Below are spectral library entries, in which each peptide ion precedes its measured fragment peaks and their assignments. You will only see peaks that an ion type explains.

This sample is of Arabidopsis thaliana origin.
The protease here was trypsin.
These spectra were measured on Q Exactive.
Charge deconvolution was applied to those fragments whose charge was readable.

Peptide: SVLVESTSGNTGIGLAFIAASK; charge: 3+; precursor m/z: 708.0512
147.1121 | 7 <y1> / 159.1126 | 32 <a2> / 185.1647 | 9 <int VL-CO> / 187.1074 | 27 <b2> / 201.1232 | 8 <int VE-CO> / 213.1591 | 9 <int VL> / 229.1170 | 7 <int VE> / 234.1445 | 4 <y2> /
259.1053 | 3 <int SGN> / 300.1909 | 34 <b3> / 305.1805 | 12 <y3> / 332.1978 | 2 <int LAF> / 376.2179 | 15 <y4> / 399.2597 | 8 <b4> / 403.2354 | 4 <int AFIA> / 489.3030 | 12 <y5> /
615.3402 | 3 <b6> / 636.3703 | 20 <y6> / 820.4944 | 9 <y8> / 877.5110 | 100 <y9> / 990.5991 | 8 <y10> / 1047.6216 | 14 <y11> / 1132.5508 | 4 <b12>
Certainty: very strong